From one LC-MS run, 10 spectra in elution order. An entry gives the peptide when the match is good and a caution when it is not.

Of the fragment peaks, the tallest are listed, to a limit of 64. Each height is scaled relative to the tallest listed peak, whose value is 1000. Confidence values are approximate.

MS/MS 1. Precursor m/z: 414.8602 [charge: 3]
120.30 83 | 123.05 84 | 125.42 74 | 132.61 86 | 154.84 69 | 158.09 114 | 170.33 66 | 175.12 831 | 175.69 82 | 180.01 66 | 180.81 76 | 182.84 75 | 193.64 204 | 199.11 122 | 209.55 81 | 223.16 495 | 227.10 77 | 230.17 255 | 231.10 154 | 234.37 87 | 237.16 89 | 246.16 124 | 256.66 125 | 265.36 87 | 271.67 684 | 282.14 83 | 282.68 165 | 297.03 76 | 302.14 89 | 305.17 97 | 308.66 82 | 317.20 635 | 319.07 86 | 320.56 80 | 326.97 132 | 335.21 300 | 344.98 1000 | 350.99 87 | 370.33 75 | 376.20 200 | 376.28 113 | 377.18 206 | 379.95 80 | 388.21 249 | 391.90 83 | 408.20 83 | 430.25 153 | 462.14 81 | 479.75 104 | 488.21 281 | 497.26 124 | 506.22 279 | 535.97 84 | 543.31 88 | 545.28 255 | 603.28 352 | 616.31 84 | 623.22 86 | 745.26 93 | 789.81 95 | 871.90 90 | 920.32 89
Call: (tmt)-RSS(ph)PESDR
P(correct): 95%
Precursor mass error: -1.3 ppm | Intensity explained: 32% | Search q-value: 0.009
Fragment matches:
120.30 83 <?> | 123.05 84 <?> | 125.42 74 <?> | 132.61 86 <?> | 154.84 69 <?> | 158.09 114 <y1-NH3> | 170.33 66 <?> | 175.12 831 <y1> | 175.69 82 <?> | 180.01 66 <?> | 180.81 76 <?> | 182.84 75 <?> | 193.64 204 <b1²⁺> | 199.11 122 <?> | 209.55 81 <?> | 223.16 495 <?> | 227.10 77 <?> | 230.17 255 <cleaved tag> | 231.10 154 <?> | 234.37 87 <?> | 237.16 89 <b2²⁺> | 246.16 124 <?> | 256.66 125 <?> | 265.36 87 <?> | 271.67 684 <b3-H3PO4²⁺> | 282.14 83 <?> | 282.68 165 <?> | 297.03 76 <?> | 302.14 89 <y5²⁺> | 305.17 97 <?> | 308.66 82 <?> | 317.20 635 <?> | 319.07 86 <?> | 320.56 80 <?> | 326.97 132 <?> | 335.21 300 <?> | 344.98 1000 <?> | 350.99 87 <?> | 370.33 75 <?> | 376.20 200 <?> | 376.28 113 <?> | 377.18 206 <y3> | 379.95 80 <?> | 388.21 249 <?> | 391.90 83 <?> | 408.20 83 <?> | 430.25 153 <?> | 462.14 81 <?> | 479.75 104 <?> | 488.21 281 <y4-H2O> | 497.26 124 <?> | 506.22 279 <y4> | 535.97 84 <?> | 543.31 88 <?> | 545.28 255 <?> | 603.28 352 <y5> | 616.31 84 <?> | 623.22 86 <?> | 745.26 93 <?> | 789.81 95 <?> | 871.90 90 <?> | 920.32 89 <?>

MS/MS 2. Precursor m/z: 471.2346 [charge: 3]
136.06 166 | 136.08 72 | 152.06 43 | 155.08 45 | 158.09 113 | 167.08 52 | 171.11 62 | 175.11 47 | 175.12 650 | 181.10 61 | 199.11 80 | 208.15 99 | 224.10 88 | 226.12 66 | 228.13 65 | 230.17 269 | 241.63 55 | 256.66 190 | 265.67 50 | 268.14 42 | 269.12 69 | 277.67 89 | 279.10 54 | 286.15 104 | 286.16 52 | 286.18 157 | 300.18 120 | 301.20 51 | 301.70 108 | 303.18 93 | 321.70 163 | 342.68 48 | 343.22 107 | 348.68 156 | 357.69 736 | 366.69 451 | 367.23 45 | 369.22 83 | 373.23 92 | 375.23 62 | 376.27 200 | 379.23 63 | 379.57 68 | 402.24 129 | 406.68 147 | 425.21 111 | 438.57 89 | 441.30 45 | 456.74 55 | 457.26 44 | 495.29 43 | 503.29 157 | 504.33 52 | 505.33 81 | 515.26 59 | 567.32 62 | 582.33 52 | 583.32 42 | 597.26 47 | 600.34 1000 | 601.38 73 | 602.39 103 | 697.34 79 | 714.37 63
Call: (tmt)-RGS(ph)SDPTVQR
P(correct): 65%
Competing matches: (tmt)-RGSS(ph)DPTVQR 30%
These differ only in where the modification sits.
Fragment matches (top candidate):
136.06 166 <?> | 136.08 72 <?> | 152.06 43 <?> | 155.08 45 <?> | 158.09 113 <y1-NH3> | 167.08 52 <?> | 171.11 62 <int PT-CO> | 175.11 47 <?> | 175.12 650 <y1> | 181.10 61 <int PT-H2O> | 199.11 80 <int PT> | 208.15 99 <?> | 224.10 88 <?> | 226.12 66 <?> | 228.13 65 <int VQ> | 230.17 269 <cleaved tag> | 241.63 55 <?> | 256.66 190 <b3-H3PO4²⁺> | 265.67 50 <?> | 268.14 42 <y7³⁺> | 269.12 69 <?> | 277.67 89 <?> | 279.10 54 <?> | 286.15 104 <y2-NH3> | 286.16 52 <?> | 286.18 157 <?> | 300.18 120 <b4-H3PO4²⁺> | 301.20 51 <?> | 301.70 108 <?> | 303.18 93 <y2> | 321.70 163 <?> | 342.68 48 <?> | 343.22 107 <?> | 348.68 156 <?> | 357.69 736 <b5-H3PO4²⁺> | 366.69 451 <?> | 367.23 45 <?> | 369.22 83 <?> | 373.23 92 <?> | 375.23 62 <?> | 376.27 200 <?> | 379.23 63 <?> | 379.57 68 <?> | 402.24 129 <y3> | 406.68 147 <b5²⁺> | 425.21 111 <?> | 438.57 89 <prec-H3PO4³⁺> | 441.30 45 <?> | 456.74 55 <b7-H3PO4²⁺> | 457.26 44 <?> | 495.29 43 <?> | 503.29 157 <y4> | 504.33 52 <?> | 505.33 81 <?> | 515.26 59 <?> | 567.32 62 <?> | 582.33 52 <y5-H2O> | 583.32 42 <y5-NH3> | 597.26 47 <?> | 600.34 1000 <y5> | 601.38 73 <?> | 602.39 103 <?> | 697.34 79 <?> | 714.37 63 <b5-H3PO4>

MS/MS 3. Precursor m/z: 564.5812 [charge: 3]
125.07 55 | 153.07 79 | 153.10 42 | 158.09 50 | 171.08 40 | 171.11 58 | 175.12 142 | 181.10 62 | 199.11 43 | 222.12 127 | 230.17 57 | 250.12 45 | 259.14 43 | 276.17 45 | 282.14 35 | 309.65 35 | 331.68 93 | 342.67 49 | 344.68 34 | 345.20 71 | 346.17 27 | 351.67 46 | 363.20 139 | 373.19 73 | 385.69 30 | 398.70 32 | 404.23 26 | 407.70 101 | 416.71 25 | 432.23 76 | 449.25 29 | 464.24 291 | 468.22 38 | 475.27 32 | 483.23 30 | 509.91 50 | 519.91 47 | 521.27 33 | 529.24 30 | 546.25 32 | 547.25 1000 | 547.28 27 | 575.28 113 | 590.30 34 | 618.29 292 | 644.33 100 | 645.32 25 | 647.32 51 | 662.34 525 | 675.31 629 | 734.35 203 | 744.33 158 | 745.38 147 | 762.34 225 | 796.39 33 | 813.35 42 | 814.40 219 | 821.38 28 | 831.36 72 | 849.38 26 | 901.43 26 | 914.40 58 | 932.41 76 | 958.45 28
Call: (tmt)-DSDAGSST(ph)PTTSTR
P(correct): 99%
Precursor mass error: -1.9 ppm | Intensity explained: 76% | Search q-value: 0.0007
Fragment matches:
125.07 55 <?> | 153.07 79 <?> | 153.10 42 <?> | 158.09 50 <y1-NH3> | 171.08 40 <?> | 171.11 58 <int PT-CO> | 175.12 142 <y1> | 181.10 62 <int PT-H2O> | 199.11 43 <int PT> | 222.12 127 <?> | 230.17 57 <cleaved tag> | 250.12 45 <?> | 259.14 43 <y2-NH3> | 276.17 45 <y2> | 282.14 35 <?> | 309.65 35 <?> | 331.68 93 <y6²⁺> | 342.67 49 <?> | 344.68 34 <?> | 345.20 71 <b1> | 346.17 27 <y3-NH3> | 351.67 46 <?> | 363.20 139 <y3> | 373.19 73 <y7-H3PO4²⁺> | 385.69 30 <?> | 398.70 32 <?> | 404.23 26 <a2> | 407.70 101 <?> | 416.71 25 <y8-H3PO4²⁺> | 432.23 76 <b2> | 449.25 29 <?> | 464.24 291 <y4> | 468.22 38 <?> | 475.27 32 <?> | 483.23 30 <?> | 509.91 50 <?> | 519.91 47 <?> | 521.27 33 <?> | 529.24 30 <b3-H2O> | 546.25 32 <?> | 547.25 1000 <b3> | 547.28 27 <y5-H2O> | 575.28 113 <?> | 590.30 34 <a4> | 618.29 292 <b4> | 644.33 100 <y6-H2O> | 645.32 25 <y6-NH3> | 647.32 51 <a5> | 662.34 525 <y6> | 675.31 629 <b5> | 734.35 203 <a6> | 744.33 158 <b6-H2O> | 745.38 147 <y7-H3PO4> | 762.34 225 <b6> | 796.39 33 <?> | 813.35 42 <?> | 814.40 219 <?> | 821.38 28 <a7> | 831.36 72 <b7-H2O> | 849.38 26 <b7> | 901.43 26 <?> | 914.40 58 <?> | 932.41 76 <b8-H3PO4> | 958.45 28 <?>

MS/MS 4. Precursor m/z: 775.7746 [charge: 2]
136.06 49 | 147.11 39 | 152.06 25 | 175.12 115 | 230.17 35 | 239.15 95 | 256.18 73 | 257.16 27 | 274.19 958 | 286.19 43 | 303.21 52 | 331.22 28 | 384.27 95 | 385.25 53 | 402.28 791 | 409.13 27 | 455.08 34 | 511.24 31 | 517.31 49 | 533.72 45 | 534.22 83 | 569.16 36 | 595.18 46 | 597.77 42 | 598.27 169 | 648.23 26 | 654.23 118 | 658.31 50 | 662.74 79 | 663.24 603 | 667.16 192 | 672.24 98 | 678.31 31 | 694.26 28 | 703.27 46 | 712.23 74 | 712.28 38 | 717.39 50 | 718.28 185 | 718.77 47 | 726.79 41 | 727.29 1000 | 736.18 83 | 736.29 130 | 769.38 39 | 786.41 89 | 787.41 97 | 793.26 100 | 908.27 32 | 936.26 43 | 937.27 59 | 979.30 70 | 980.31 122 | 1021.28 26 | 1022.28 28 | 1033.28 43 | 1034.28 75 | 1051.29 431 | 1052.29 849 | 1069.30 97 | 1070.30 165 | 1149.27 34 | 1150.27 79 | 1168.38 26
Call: unknown

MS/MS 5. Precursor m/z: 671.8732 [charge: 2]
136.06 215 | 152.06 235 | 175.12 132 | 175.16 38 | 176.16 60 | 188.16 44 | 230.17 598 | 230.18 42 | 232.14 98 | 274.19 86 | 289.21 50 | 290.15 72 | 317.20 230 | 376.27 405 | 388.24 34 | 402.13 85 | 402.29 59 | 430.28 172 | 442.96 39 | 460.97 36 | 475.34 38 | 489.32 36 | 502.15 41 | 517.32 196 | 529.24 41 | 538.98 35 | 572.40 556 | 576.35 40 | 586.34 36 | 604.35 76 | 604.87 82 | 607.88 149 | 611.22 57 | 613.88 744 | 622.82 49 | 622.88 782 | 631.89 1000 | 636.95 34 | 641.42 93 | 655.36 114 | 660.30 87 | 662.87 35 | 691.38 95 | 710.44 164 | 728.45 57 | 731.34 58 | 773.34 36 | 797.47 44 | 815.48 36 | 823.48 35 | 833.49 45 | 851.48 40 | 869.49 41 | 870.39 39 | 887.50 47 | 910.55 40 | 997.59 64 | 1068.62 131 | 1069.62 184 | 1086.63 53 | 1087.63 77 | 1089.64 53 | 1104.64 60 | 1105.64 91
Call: (tmt)-SLSSS(ph)PVK(tmt)
P(correct): 99%
Precursor mass error: +0.6 ppm | Intensity explained: 41% | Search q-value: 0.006
Fragment matches:
136.06 215 <?> | 152.06 235 <?> | 175.12 132 <?> | 175.16 38 <?> | 176.16 60 <?> | 188.16 44 <?> | 230.17 598 <cleaved tag> | 230.18 42 <?> | 232.14 98 <?> | 274.19 86 <?> | 289.21 50 <a1> | 290.15 72 <?> | 317.20 230 <b1> | 376.27 405 <y1> | 388.24 34 <?> | 402.13 85 <?> | 402.29 59 <a2> | 430.28 172 <b2> | 442.96 39 <?> | 460.97 36 <?> | 475.34 38 <y2> | 489.32 36 <a3> | 502.15 41 <?> | 517.32 196 <b3> | 529.24 41 <?> | 538.98 35 <?> | 572.40 556 <y3> | 576.35 40 <a4> | 586.34 36 <b4-H2O> | 604.35 76 <b4> | 604.87 82 <?> | 607.88 149 <?> | 611.22 57 <?> | 613.88 744 <?> | 622.82 49 <?> | 622.88 782 <prec-H3PO4²⁺> | 631.89 1000 <?> | 636.95 34 <?> | 641.42 93 <y4-H3PO4> | 655.36 114 <?> | 660.30 87 <?> | 662.87 35 <prec-H2O²⁺> | 691.38 95 <?> | 710.44 164 <?> | 728.45 57 <y5-H3PO4> | 731.34 58 <?> | 773.34 36 <?> | 797.47 44 <?> | 815.48 36 <y6-H3PO4> | 823.48 35 <?> | 833.49 45 <?> | 851.48 40 <?> | 869.49 41 <b7-H3PO4> | 870.39 39 <?> | 887.50 47 <?> | 910.55 40 <?> | 997.59 64 <?> | 1068.62 131 <?> | 1069.62 184 <?> | 1086.63 53 <?> | 1087.63 77 <?> | 1089.64 53 <?> | 1104.64 60 <?> | 1105.64 91 <?>

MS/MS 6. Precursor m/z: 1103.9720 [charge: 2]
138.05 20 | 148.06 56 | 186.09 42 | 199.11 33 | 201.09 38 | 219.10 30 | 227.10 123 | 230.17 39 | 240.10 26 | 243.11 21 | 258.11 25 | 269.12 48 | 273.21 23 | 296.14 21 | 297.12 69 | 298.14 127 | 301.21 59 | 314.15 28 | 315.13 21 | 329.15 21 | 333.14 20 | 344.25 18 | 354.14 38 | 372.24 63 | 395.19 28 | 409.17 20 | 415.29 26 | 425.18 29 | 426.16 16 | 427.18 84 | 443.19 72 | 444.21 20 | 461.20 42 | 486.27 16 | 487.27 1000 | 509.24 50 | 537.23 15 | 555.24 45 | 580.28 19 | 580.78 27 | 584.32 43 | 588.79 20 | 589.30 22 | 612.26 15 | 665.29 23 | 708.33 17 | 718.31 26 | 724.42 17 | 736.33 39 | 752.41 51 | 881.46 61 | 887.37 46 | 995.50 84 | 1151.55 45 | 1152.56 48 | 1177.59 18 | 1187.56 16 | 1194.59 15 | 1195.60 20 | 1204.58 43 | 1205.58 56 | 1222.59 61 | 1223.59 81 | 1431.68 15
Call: (tmt)-AADPPAENSS(ph)APEAEQGGAE
P(correct): 55%
Competing matches: (tmt)-AADPPAENS(ph)SAPEAEQGGAE 40%
These differ only in where the modification sits.
Fragment matches (top candidate):
138.05 20 <?> | 148.06 56 <y1> | 186.09 42 <int QG> | 199.11 33 <int PE-CO> | 201.09 38 <y2-H2O> | 219.10 30 <y2> | 227.10 123 <int PE> | 230.17 39 <cleaved tag> | 240.10 26 <?> | 243.11 21 <int QGG> | 258.11 25 <y3-H2O> | 269.12 48 <?> | 273.21 23 <a1> | 296.14 21 <?> | 297.12 69 <?> | 298.14 127 <int PAE> | 301.21 59 <b1> | 314.15 28 <int QGGA> | 315.13 21 <y4-H2O> | 329.15 21 <int AEQ> | 333.14 20 <y4> | 344.25 18 <a2> | 354.14 38 <?> | 372.24 63 <b2> | 395.19 28 <int PPAE> | 409.17 20 <?> | 415.29 26 <?> | 425.18 29 <?> | 426.16 16 <?> | 427.18 84 <int PEAE> | 443.19 72 <y5-H2O> | 444.21 20 <?> | 461.20 42 <y5> | 486.27 16 <?> | 487.27 1000 <b3> | 509.24 50 <int PPAEN> | 537.23 15 <?> | 555.24 45 <int PEAEQ> | 580.28 19 <?> | 580.78 27 <?> | 584.32 43 <b4> | 588.79 20 <?> | 589.30 22 <?> | 612.26 15 <int PEAEQG> | 665.29 23 <?> | 708.33 17 <?> | 718.31 26 <?> | 724.42 17 <a6> | 736.33 39 <?> | 752.41 51 <b6> | 881.46 61 <b7> | 887.37 46 <y9> | 995.50 84 <b8> | 1151.55 45 <b10-H3PO4> | 1152.56 48 <b10-H3PO4 M+1> | 1177.59 18 <?> | 1187.56 16 <?> | 1194.59 15 <?> | 1195.60 20 <?> | 1204.58 43 <?> | 1205.58 56 <?> | 1222.59 61 <b11-H3PO4> | 1223.59 81 <b11-H3PO4 M+1> | 1431.68 15 <?>

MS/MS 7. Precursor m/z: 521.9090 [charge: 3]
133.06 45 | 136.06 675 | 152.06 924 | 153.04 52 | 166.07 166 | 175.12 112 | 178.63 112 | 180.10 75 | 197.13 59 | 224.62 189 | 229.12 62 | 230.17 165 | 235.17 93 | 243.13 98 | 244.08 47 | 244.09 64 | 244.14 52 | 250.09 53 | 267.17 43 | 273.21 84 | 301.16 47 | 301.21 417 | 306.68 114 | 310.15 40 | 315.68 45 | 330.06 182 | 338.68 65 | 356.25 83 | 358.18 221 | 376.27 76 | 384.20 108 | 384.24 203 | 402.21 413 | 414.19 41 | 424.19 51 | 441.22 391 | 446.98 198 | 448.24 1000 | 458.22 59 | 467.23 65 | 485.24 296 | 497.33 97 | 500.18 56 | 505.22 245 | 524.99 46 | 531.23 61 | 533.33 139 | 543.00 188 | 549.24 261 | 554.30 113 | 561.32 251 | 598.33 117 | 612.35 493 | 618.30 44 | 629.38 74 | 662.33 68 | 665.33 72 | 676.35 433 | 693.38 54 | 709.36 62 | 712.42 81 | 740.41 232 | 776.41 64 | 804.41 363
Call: (tmt)-AM(ox)LDQLM(ox)GTS(ph)R
P(correct): 95%
Precursor mass error: +1.0 ppm | Intensity explained: 45%
Fragment matches:
133.06 45 <?> | 136.06 675 <?> | 152.06 924 <?> | 153.04 52 <?> | 166.07 166 <?> | 175.12 112 <y1> | 178.63 112 <?> | 180.10 75 <?> | 197.13 59 <?> | 224.62 189 <?> | 229.12 62 <?> | 230.17 165 <cleaved tag> | 235.17 93 <?> | 243.13 98 <?> | 244.08 47 <?> | 244.09 64 <?> | 244.14 52 <y2-H3PO4> | 250.09 53 <?> | 267.17 43 <?> | 273.21 84 <a1> | 301.16 47 <?> | 301.21 417 <b1> | 306.68 114 <?> | 310.15 40 <?> | 315.68 45 <?> | 330.06 182 <?> | 338.68 65 <?> | 356.25 83 <?> | 358.18 221 <?> | 376.27 76 <?> | 384.20 108 <?> | 384.24 203 <b2-CH4SO> | 402.21 413 <y4-H3PO4> | 414.19 41 <?> | 424.19 51 <?> | 441.22 391 <?> | 446.98 198 <?> | 448.24 1000 <b2> | 458.22 59 <?> | 467.23 65 <?> | 485.24 296 <?> | 497.33 97 <b3-CH4SO> | 500.18 56 <y4> | 505.22 245 <?> | 524.99 46 <?> | 531.23 61 <?> | 533.33 139 <a3> | 543.00 188 <?> | 549.24 261 <y5-H3PO4> | 554.30 113 <?> | 561.32 251 <b3> | 598.33 117 <?> | 612.35 493 <b4-CH4SO> | 618.30 44 <?> | 629.38 74 <?> | 662.33 68 <y6-H3PO4> | 665.33 72 <?> | 676.35 433 <b4> | 693.38 54 <?> | 709.36 62 <?> | 712.42 81 <?> | 740.41 232 <b5-CH4SO> | 776.41 64 <a5> | 804.41 363 <b5>

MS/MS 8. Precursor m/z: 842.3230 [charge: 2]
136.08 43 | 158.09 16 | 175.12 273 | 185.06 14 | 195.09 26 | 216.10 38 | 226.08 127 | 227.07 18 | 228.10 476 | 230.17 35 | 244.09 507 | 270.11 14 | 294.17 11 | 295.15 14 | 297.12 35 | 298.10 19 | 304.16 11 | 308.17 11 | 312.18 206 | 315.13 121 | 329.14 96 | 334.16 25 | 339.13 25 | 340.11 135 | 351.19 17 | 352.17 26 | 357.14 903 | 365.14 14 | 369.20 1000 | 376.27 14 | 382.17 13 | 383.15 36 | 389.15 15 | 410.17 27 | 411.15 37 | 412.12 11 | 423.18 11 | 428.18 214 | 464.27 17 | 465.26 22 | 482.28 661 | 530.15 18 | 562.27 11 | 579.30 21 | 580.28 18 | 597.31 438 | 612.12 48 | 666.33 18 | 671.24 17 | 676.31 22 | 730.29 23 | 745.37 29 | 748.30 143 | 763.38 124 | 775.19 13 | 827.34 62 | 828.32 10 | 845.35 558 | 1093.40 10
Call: no reliable match

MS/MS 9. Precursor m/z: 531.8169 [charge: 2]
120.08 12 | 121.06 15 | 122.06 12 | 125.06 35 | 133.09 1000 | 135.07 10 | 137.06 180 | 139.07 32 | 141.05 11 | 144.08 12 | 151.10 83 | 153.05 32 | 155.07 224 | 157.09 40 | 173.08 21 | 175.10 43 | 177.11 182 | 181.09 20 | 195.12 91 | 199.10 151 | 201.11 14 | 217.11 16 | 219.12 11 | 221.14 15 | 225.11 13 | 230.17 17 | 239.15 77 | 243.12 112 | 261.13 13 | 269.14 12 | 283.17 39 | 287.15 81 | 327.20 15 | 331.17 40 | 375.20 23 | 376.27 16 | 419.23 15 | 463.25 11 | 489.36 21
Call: no peptide assigned

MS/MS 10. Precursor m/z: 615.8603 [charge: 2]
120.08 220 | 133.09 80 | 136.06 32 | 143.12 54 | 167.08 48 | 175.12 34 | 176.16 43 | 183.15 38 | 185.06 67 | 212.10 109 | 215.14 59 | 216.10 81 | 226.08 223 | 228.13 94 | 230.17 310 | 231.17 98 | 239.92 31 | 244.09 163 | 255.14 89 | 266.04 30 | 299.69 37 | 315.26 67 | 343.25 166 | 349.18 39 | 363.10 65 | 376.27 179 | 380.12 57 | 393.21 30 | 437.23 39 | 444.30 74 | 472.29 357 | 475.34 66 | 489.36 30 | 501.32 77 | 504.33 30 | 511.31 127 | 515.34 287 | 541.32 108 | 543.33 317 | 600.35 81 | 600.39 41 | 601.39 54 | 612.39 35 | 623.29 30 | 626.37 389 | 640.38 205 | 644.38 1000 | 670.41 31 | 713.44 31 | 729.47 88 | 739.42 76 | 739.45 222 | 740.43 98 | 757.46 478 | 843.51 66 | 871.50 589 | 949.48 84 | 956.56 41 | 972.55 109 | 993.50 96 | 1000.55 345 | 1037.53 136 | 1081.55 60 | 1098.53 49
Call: (tmt)-LEATINELV
P(correct): 90%
Precursor mass error: -0.8 ppm | Intensity explained: 66% | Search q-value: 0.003
Fragment matches:
120.08 220 <?> | 133.09 80 <?> | 136.06 32 <?> | 143.12 54 <?> | 167.08 48 <?> | 175.12 34 <?> | 176.16 43 <?> | 183.15 38 <?> | 185.06 67 <?> | 212.10 109 <?> | 215.14 59 <int TI> | 216.10 81 <int NE-CO> | 226.08 223 <int NE-H2O> | 228.13 94 <int IN> | 230.17 310 <cleaved tag> | 231.17 98 <y2> | 239.92 31 <?> | 244.09 163 <int NE> | 255.14 89 <?> | 266.04 30 <?> | 299.69 37 <?> | 315.26 67 <a1> | 343.25 166 <b1> | 349.18 39 <?> | 363.10 65 <?> | 376.27 179 <?> | 380.12 57 <?> | 393.21 30 <?> | 437.23 39 <?> | 444.30 74 <a2> | 472.29 357 <b2> | 475.34 66 <?> | 489.36 30 <?> | 501.32 77 <?> | 504.33 30 <?> | 511.31 127 <?> | 515.34 287 <a3> | 541.32 108 <?> | 543.33 317 <b3> | 600.35 81 <?> | 600.39 41 <?> | 601.39 54 <?> | 612.39 35 <?> | 623.29 30 <?> | 626.37 389 <b4-H2O> | 640.38 205 <?> | 644.38 1000 <b4> | 670.41 31 <?> | 713.44 31 <?> | 729.47 88 <a5> | 739.42 76 <?> | 739.45 222 <b5-H2O> | 740.43 98 <?> | 757.46 478 <b5> | 843.51 66 <a6> | 871.50 589 <b6> | 949.48 84 <?> | 956.56 41 <?> | 972.55 109 <a7> | 993.50 96 <?> | 1000.55 345 <b7> | 1037.53 136 <?> | 1081.55 60 <?> | 1098.53 49 <?>

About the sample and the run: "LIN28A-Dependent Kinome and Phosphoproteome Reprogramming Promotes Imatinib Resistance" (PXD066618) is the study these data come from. The sample under study is from Homo sapiens. Recorded for this sample: material: cells; medium: IMDM with GlutaMAX and 10% fetal bovine serum; extract: pSer/pThr phosphopeptides (Ti4+-IMAC). Proteins were digested with trypsin. The measurements used Q Exactive Plus as the mass spectrometer and HCD for fragmentation.